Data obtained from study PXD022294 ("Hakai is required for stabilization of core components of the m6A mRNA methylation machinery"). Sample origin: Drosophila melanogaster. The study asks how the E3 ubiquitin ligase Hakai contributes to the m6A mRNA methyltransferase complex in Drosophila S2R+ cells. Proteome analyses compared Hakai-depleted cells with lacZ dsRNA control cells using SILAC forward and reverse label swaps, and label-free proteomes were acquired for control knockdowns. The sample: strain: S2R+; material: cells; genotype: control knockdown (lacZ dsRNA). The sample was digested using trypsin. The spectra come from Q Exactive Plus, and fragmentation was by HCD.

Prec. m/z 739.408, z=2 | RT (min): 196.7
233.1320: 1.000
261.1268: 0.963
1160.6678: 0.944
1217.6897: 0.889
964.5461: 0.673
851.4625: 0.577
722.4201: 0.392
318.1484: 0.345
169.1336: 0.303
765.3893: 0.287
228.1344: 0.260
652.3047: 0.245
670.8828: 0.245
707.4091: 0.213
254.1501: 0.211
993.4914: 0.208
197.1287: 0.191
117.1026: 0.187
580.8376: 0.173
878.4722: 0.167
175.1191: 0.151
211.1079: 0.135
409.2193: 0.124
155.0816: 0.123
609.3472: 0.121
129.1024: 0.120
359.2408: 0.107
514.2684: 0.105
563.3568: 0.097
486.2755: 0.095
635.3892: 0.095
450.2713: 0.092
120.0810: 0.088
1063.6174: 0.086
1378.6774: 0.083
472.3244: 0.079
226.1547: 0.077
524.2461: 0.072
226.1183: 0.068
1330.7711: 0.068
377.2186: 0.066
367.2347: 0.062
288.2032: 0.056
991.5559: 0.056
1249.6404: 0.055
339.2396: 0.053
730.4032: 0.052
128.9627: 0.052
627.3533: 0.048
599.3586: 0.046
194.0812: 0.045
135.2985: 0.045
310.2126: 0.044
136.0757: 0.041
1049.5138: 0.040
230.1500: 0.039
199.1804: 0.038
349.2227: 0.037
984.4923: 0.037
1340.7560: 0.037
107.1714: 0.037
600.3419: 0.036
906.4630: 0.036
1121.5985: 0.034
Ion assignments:
imm(Y): 136.08
internal GP: 155.08
y1: 175.12
b2-CH4SO: 197.13
a2: 233.13
b3-CH4SO: 254.15
b2: 261.13
y2: 288.20
internal PVL: 310.21
b3: 318.15
y3: 359.24
internal LGPV: 367.23
b5-CH4SO: 450.27
y4: 472.32
a5: 486.28
b5: 514.27
b6-CH4SO: 563.36
y10++: 580.84
a6: 599.36
y11-H2O++: 600.34
y11++: 609.35
b6: 627.35
y5: 635.39
precursor-CH4SO++: 707.41
y6: 722.42
precursor-H2O++: 730.40
y7: 851.46
y8: 964.55
y9: 1063.62
y10: 1160.67
y11: 1217.69
y12: 1330.77
Best match: M[+15.9949]LGPVLESYLALR, 99%
Chemical formula: C67H112N16O19S | Share of listed intensity explained: 71% | Cleavages seen: 12 of 12 | Taxon: Drosophila melanogaster | Observed mass: 1476.801 Da | Residues whose order the peaks leave open: none